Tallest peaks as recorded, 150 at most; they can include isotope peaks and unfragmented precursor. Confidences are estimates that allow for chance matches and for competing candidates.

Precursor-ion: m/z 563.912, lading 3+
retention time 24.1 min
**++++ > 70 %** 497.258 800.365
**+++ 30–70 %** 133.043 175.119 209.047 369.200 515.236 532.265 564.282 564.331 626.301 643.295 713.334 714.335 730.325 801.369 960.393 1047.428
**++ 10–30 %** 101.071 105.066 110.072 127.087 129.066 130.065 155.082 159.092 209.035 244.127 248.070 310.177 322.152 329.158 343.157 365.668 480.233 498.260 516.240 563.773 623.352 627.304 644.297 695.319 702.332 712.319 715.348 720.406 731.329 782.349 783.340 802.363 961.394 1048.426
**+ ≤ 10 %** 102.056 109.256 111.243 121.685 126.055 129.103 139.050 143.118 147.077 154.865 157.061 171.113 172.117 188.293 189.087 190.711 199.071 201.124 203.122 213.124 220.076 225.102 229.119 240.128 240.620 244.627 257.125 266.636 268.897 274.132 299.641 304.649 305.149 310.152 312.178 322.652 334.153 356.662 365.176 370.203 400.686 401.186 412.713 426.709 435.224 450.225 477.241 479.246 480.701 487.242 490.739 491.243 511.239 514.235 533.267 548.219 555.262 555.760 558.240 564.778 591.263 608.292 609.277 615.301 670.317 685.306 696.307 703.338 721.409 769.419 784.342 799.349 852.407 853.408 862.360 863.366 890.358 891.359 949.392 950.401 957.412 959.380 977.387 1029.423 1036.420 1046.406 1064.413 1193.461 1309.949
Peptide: GRDWQSC(cam)SSEQGHR
Match confidence: high, 99%
Modifications: carbamidomethylation on C7; Backbone bonds with an ion: 11 of 13; Protein: Repetin (RPTN, Q6XPR3); Position in protein: 676-689; Protein's organism: Homo sapiens; Order not fixed by the main ion series: G1-D3
Explained peaks: [(800.365, "y7"), (497.258, "y4"), (713.334, "y6"), (643.295, "b5"), (369.200, "y3"), (730.325, "b6"), (175.119, "y1"), (801.369, "y7 13C"), (626.301, "y5"), (1047.428, "y9"), (960.393, "y8"), (515.236, "b4"), (133.043, "imm(C(cam))"), (714.335, "y6 13C"), (110.072, "imm(H)"), (329.158, "b3"), (702.332, "a6"), (644.297, "b5 13C"), (1048.426, "y9 13C"), (322.152, "b5++"), (712.319, "b6-H2O"), (480.233, "y4-NH3"), (101.071, "imm(Q)"), (783.340, "y7-NH3"), (961.394, "y8 13C"), (627.304, "y5 13C"), (498.260, "y4 13C"), (516.240, "b4 13C"), (365.668, "b6++"), (731.329, "b6 13C"), (248.070, "SC(cam) internal"), (695.319, "y6-H2O"), (782.349, "y7-H2O"), (159.092, "imm(W)"), (356.662, "b6-H2O++"), (891.359, "b7 13C"), (696.307, "y6-NH3"), (890.358, "b7"), (615.301, "a5"), (102.056, "imm(E)"), (479.246, "y4-H2O"), (862.360, "a7"), (480.701, "y8++"), (558.240, "parent-NH3+++"), (608.292, "y5-H2O"), (784.342, "y7-NH3 13C"), (312.178, "y2"), (949.392, "a8"), (977.387, "b8"), (400.686, "y7++"), (1193.461, "b10"), (703.338, "a6 13C"), (370.203, "y3 13C"), (1029.423, "y9-H2O"), (240.620, "y4-NH3++"), (401.186, "y7++ 13C"), (304.649, "y5-H2O++"), (1064.413, "b9"), (487.242, "a4"), (220.076, "SC(cam)-CO internal"), (950.401, "a8 13C"), (609.277, "y5-NH3"), (959.380, "b8-H2O"), (863.366, "a7 13C"), (322.652, "b5++ 13C"), (1046.406, "b9-H2O")]

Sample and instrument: organism=Homo sapiens. Experimental condition: material: stimulated saliva; extract: LysC and trypsin digest; method: nano-LC C18 reversed phase, Q Exactive HF, top12 DDA HCD. Enzyme: trypsin. Peptides were fragmented with HCD.